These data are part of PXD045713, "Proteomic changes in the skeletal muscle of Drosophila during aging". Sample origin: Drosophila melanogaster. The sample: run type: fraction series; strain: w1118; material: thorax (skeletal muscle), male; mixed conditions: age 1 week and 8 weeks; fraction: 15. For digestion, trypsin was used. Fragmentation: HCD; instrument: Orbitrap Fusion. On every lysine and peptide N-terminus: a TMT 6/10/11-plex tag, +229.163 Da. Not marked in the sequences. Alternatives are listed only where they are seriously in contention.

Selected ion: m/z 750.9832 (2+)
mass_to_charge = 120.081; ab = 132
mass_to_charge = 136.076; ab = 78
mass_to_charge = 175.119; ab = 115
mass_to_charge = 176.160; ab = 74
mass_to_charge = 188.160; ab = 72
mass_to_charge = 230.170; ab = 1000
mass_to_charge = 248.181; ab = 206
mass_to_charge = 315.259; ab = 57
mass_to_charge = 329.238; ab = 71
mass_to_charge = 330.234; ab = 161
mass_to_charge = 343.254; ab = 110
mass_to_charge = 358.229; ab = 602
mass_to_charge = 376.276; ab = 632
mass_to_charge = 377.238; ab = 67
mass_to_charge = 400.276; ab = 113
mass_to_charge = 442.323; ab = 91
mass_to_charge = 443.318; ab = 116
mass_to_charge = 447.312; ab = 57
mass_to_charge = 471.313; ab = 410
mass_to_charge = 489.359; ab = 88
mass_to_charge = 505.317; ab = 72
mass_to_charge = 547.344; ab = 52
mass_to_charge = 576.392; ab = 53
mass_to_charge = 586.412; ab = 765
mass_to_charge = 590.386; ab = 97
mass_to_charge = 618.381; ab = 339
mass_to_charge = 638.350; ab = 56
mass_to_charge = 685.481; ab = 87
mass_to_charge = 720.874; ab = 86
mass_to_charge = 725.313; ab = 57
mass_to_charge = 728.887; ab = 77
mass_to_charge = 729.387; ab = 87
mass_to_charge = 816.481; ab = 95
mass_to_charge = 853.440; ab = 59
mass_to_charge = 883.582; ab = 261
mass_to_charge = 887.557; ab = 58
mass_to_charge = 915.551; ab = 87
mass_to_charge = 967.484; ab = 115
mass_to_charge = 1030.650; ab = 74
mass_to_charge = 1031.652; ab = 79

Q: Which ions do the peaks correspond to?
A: 376.276 y1 +K; 489.359 y2 +L; 586.412 y3 +P; 685.481 y4 +V; 883.582 y6 +PT; 1030.650 y7 +F; 358.229 b1 +Q; 471.313 b2 +I; 618.381 b3 +F; 816.481 b5 +PT; 915.551 b6 +V; 330.234 a1; 443.318 a2; 590.386 a3; 887.557 a6; 120.081 imm. F; 230.170 tag ion; 1031.652 y7 M+1

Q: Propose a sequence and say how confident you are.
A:
- QIFPTVPLK	secure, 99%

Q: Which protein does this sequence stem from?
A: Leucine-rich repeat, isoform F (LRR, A0A0B4KEE7), residues 127 to 135; it is shared, with other genes numbering 1.

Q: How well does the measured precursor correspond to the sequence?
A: We calculate m/z 750.9813, so the error is +2.5 ppm.

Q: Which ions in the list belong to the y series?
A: y1, y2, y3, y4, y6 and y7.

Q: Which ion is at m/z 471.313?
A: For m/z 471.313, the assignment is b2: the first 2 residues (QI), charge 1+.